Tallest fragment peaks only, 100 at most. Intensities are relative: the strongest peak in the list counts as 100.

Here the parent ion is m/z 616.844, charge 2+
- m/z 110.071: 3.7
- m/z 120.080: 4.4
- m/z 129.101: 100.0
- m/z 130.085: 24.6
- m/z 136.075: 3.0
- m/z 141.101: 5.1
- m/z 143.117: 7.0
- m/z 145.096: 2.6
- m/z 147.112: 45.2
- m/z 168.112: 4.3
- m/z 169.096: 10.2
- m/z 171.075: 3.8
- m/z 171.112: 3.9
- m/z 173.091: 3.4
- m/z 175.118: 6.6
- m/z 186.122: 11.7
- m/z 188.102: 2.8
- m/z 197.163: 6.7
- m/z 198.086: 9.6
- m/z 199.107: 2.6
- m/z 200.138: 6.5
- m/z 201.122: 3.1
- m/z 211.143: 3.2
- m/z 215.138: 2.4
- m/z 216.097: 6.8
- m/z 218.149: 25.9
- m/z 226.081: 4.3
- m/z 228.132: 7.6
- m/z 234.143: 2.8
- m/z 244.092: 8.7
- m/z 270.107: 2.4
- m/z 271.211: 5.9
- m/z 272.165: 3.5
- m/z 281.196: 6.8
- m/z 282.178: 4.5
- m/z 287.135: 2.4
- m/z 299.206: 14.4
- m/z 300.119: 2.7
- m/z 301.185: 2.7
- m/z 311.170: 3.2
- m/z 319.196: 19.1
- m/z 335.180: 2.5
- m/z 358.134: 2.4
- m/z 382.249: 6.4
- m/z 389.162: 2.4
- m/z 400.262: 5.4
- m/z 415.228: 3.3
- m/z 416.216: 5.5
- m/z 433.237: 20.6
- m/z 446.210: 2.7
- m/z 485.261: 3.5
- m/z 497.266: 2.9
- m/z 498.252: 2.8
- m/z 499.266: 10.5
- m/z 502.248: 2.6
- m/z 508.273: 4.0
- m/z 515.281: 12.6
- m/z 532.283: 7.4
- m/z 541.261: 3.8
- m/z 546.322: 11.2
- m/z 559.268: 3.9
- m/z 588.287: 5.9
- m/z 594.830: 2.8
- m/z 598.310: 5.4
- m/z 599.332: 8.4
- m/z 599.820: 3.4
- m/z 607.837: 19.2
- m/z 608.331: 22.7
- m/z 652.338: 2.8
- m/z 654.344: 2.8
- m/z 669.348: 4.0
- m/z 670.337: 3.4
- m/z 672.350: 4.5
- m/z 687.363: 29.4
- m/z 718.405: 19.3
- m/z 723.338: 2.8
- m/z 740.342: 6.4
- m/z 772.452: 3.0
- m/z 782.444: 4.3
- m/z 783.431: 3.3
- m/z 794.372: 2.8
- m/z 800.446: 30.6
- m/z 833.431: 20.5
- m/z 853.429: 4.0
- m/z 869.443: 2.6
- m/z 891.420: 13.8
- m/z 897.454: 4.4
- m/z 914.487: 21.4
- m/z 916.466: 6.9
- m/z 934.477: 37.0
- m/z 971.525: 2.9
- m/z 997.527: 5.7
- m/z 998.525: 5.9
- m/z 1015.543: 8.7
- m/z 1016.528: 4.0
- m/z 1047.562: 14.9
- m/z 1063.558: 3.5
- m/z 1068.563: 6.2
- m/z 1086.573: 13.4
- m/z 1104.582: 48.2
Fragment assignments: 129.101 y1-H2O | 130.085 y1-NH3 | 143.117 GL-CO internal | 145.096 TA-CO internal | 147.112 y1 | 168.112 b2-H2O | 169.096 b2-NH3 | 171.112 GL internal | 173.091 TA internal | 186.122 b2 | 188.102 NT-CO internal | 198.086 NT-H2O internal | 200.138 y2-H2O | 201.122 y2-NH3 | 215.138 LT internal | 216.097 NT internal | 218.149 y2 | 228.132 LN internal | 271.211 a3 | 281.196 b3-H2O | 282.178 b3-NH3 | 287.135 NTA internal | 299.206 b3 | 301.185 y3-H2O | 319.196 y3 | 335.180 b7-H2O^2+ | 389.162 TDTA internal | 415.228 y4-H2O | 416.216 y4-NH3 | 433.237 y4 | 497.266 b5-H2O | 498.252 b5-NH3 | 499.266 b10-H2O^2+ | 508.273 b10^2+ | 515.281 b5 | 546.322 y5 | 598.310 b6-H2O | 607.837 precursor-H2O^2+ | 608.331 precursor-NH3^2+ | 669.348 b7-H2O | 670.337 b7-NH3 | 687.363 b7 | 718.405 y7 | 772.452 a8 | 800.446 b8 | 833.431 y8 | 897.454 b9-NH3 | 914.487 b9 | 916.466 y9-H2O | 934.477 y9 | 997.527 b10-H2O | 998.525 b10-H2O iso1 | 1015.543 b10 | 1047.562 y10 | 1068.563 b11-H2O | 1086.573 b11 | 1104.582 y11
Ranked matches: {"KGLTDTALNTAK": "very high"}
Modifications: none
Monoisotopic mass: 1231.6772 Da
Backbone bonds with an ion: 10 of 11
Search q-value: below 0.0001
Neutral mass: 1231.673 Da

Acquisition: The peptides result from digestion with trypsin. Acquisition: HCD on Orbitrap Exploris 480.